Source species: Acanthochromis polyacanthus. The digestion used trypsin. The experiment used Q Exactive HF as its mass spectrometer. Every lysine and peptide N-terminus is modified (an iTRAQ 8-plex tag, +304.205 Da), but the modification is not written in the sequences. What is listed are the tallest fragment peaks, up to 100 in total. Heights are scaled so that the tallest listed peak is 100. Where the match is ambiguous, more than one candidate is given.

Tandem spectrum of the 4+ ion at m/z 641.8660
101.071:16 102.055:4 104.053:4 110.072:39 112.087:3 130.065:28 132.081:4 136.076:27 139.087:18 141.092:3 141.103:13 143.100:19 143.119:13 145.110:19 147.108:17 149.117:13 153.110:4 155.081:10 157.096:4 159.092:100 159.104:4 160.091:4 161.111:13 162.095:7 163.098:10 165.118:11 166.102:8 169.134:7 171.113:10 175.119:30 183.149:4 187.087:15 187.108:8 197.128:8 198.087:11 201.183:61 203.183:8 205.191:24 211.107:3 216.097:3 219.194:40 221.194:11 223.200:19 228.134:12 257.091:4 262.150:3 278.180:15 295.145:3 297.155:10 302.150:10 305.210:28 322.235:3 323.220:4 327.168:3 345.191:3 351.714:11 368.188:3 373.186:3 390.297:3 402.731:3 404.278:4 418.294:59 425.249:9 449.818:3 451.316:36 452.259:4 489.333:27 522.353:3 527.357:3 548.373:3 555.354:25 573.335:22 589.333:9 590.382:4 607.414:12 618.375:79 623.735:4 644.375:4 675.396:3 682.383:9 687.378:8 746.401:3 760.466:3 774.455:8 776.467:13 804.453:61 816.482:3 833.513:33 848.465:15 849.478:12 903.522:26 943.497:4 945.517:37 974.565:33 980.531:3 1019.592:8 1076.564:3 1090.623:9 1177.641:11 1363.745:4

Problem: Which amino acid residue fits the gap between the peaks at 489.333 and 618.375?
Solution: The spacing comes out at 129.042. That corresponds to glutamate (E), residue mass 129.043.

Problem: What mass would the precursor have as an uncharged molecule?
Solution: Multiplying (m/z − 1.00728) by 4 gives a neutral mass of 2563.435 Da.

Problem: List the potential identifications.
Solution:
  LAEWVAVQSVSAWPEKR, 99%

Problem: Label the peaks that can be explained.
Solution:
m/z 101.071: Imm-Q
m/z 102.055: Imm-E
m/z 112.087: Imm-R-NH3
m/z 159.092: Imm-W
m/z 175.119: y1
m/z 305.210: tag ion
m/z 390.297: a1
m/z 418.294: b1
m/z 489.333: b2
m/z 589.333: y7^2+
m/z 590.382: a3
m/z 607.414: y2
m/z 618.375: b3
m/z 682.383: y9^2+
m/z 746.401: y10^2+
m/z 804.453: b4
m/z 816.482: y4-NH3
m/z 833.513: y4
m/z 903.522: b5
m/z 974.565: b6
m/z 1019.592: y5
m/z 1090.623: y6
m/z 1177.641: y7
m/z 1363.745: y9

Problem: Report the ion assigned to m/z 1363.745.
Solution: It is y9 at m/z 1363.745: the last 9 residues (SVSAWPEKR), charge 1+.